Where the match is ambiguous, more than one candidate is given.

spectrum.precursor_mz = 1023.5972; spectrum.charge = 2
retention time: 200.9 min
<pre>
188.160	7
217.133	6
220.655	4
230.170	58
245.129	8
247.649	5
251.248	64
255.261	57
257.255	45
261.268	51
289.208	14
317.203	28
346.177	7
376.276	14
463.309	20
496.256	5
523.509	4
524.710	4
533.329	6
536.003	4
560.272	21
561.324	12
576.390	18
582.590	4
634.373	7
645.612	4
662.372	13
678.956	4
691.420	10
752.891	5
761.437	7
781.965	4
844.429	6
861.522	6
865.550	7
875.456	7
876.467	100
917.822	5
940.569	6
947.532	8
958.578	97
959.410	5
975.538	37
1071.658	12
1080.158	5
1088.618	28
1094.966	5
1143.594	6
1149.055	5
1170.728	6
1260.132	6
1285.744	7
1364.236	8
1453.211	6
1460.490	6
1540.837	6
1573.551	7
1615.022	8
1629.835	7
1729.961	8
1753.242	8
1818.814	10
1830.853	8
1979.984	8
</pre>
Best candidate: (tmt)-SPFTVDVIPGIDLSK(tmt) (prob. 0.99)
Theoretical neutral mass: 2045.1814 Da
Precursor error: -0.8 ppm
Share of listed intensity explained: 56%
Backbone bonds with an ion: 12 of 14
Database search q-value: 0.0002
From protein: Calponin-homology (CH) domain-containing protein (MGAL_10B092334B, A0A8B6CEG0)
Location: 993-1007
Order taken from the database: P2-F3, G10-I11
Explained peaks: y1 at 376.276, y2 at 463.309, y3 at 576.390, y4 at 691.420, y6 at 861.522, y7 at 958.578, y8 at 1071.658, y9 at 1170.728, b1 at 317.203, b3 at 561.324, b4 at 662.372, b5 at 761.437, b6 at 876.467, b7 at 975.538, b8 at 1088.618, y7-H2O at 940.569, y10-H2O 2+ at 634.373, a1 at 289.208, a3 at 533.329, internal PF-CO at 217.133, internal PF at 245.129, internal PFT at 346.177, internal PFTVD at 560.272, tag ion at 230.170

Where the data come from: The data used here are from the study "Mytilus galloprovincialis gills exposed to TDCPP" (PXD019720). Organism of origin: Mytilus galloprovincialis. The sample: run type: fraction series; material: gills; mixed conditions: control, solvent control (acetone) and TDCPP 10 µg/L at 7 and 28 days; extract: high pH reversed-phase peptide fraction; fraction: fraction 6. Protein cleavage by trypsin. Instrument of acquisition: LTQ Orbitrap Elite.